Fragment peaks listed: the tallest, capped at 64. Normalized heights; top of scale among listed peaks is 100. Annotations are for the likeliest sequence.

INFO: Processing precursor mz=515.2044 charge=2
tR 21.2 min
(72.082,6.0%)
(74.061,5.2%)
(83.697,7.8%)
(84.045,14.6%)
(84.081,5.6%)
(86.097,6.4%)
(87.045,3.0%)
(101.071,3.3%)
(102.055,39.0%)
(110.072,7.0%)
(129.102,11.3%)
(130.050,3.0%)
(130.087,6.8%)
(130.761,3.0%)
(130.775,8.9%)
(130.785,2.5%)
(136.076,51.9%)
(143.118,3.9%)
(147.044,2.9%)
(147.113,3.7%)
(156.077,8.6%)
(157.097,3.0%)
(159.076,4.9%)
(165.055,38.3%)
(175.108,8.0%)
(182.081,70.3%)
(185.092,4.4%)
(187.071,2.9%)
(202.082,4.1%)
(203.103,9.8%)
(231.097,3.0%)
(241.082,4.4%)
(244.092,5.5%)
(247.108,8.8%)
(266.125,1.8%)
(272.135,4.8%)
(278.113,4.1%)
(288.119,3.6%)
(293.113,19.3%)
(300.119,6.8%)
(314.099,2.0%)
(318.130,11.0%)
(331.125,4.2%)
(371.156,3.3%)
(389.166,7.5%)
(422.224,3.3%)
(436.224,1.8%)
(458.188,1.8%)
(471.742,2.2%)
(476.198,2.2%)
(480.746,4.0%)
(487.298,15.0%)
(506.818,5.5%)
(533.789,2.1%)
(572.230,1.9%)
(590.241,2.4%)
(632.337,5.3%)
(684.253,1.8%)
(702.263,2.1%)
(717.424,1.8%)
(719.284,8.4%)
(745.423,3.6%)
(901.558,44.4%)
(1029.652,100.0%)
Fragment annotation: a1 at 74.061, immonium E-H2O at 84.045, immonium E at 102.055, immonium Y at 136.076, a2 at 175.108, y1 at 182.081, b2-H2O at 185.092, b2 at 203.103, int. TDA at 288.119, y2-H2O at 293.113, b3-H2O at 300.119, b3 at 318.130, int. SNE at 331.125, b4-H2O at 371.156, b4 at 389.166, b5-H2O at 458.188, b5 at 476.198, b6-H2O at 572.230, b6 at 590.241, b7-NH3 at 702.263, b7 at 719.284
Likeliest peptide: TTDASNEEY
Conf.: very strong
Chemical formula: C41H60N10O21 | Calculated monoisotopic mass: 1028.3934 Da | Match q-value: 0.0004 | Protein's organism: Homo sapiens | Order not fixed by the main ion series: none

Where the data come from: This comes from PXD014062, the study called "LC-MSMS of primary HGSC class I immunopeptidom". The analysed material came from Homo sapiens. The sample: material: ovarian tumor tissue; clinical group: high-grade serous ovarian carcinoma; extract: MHC class I immunoprecipitated peptides (W6/32). Measurement was carried out with no protease digestion. MS instrument: Q Exactive HF.